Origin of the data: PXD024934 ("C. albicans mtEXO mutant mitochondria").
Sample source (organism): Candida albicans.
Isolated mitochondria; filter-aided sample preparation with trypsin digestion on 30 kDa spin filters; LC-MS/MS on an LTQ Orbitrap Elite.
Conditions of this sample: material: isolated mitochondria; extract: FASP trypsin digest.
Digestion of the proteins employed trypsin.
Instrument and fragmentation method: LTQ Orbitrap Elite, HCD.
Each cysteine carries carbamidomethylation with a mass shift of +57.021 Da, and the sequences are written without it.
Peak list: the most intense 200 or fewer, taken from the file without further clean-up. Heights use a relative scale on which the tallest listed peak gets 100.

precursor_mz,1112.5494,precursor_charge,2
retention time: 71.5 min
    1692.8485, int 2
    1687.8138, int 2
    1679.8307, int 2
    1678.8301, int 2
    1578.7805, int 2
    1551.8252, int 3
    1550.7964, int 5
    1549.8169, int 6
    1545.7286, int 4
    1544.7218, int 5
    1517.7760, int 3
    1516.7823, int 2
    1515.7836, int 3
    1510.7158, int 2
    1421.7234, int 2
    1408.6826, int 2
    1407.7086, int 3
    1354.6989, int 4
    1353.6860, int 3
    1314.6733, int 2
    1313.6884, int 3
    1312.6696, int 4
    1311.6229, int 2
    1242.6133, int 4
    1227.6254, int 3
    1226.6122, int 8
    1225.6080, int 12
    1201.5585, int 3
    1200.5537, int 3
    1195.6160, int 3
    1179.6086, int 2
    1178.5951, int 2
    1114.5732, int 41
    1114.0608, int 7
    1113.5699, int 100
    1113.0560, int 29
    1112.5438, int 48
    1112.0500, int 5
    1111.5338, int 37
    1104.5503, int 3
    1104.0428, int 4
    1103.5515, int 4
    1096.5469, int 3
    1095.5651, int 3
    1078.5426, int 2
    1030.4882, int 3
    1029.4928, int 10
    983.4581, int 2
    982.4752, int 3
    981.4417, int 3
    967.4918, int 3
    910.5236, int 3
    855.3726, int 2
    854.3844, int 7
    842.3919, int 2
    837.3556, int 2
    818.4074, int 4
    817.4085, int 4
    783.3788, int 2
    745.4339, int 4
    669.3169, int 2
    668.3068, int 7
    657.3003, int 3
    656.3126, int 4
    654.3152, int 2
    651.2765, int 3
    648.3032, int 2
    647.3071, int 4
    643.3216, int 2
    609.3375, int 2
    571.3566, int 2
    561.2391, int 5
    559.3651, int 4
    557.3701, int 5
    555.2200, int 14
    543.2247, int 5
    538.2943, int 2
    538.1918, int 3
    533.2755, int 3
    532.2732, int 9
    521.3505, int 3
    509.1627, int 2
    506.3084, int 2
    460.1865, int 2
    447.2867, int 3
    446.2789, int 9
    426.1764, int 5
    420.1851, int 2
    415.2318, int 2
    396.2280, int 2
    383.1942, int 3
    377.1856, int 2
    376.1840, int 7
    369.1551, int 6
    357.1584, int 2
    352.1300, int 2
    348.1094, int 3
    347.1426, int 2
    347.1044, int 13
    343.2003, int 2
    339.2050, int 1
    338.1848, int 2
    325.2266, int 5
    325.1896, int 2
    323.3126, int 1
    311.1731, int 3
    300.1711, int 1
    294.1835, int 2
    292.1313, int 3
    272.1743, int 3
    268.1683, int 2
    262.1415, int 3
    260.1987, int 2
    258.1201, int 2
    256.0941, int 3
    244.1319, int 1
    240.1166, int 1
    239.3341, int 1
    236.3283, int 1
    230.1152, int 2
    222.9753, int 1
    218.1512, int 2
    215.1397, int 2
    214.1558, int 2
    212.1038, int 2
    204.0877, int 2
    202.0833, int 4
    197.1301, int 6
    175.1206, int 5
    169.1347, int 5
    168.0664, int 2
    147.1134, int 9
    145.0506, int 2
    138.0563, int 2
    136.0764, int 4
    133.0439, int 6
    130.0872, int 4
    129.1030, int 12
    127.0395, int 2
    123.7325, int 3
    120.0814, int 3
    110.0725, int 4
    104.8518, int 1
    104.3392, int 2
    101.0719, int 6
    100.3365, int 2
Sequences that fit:
  DACITNPVKPVPDAVDGVNDK (0.90)
PTMs: only the fixed ones
Elemental formula: C94H154N26O34S
Error: +0.0 ppm
Share of listed intensity explained: 25%
Cleavages seen: 14 of 20
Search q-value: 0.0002
Taxon: Candida albicans
Precursor neutral mass: 2223.084 Da
Stretches of unproven order: D1-C3, P7-V8, P12-D13, A14-V15, G17-V18
Peak assignments:
147.1134: y1
262.1415: y2
376.1840: y3
532.2732: y5
647.3071: y6
817.4085: y8
1029.4928: y10
1225.6080: y12
1353.6860: y13
1549.8169: y15
347.1044: b3
460.1865: b4
561.2391: b5
1096.5469: b10
1195.6160: b11
1407.7086: b13
1692.8485: b16
129.1030: y1-H2O
130.0872: y1-NH3
244.1319: y2-H2O
543.2247: b5-H2O
854.3844: b8-NH3
982.4752: b9-NH3
1078.5426: b10-H2O
1178.5951: b11-NH3
1103.5515: precursor-H2O++
294.1835: internal PVP
311.1731: internal NPV
325.2266: internal PVK
383.1942: internal VPDA
521.3505: internal PVKPV
133.0439: immonium C(cam)
348.1094: b3 M+1
377.1856: y3 M+1
533.2755: y5 M+1
818.4074: y8 M+1
1030.4882: y10 M+1
1179.6086: b11-NH3 M+1
1226.6122: y12 M+1
1227.6254: y12 M+2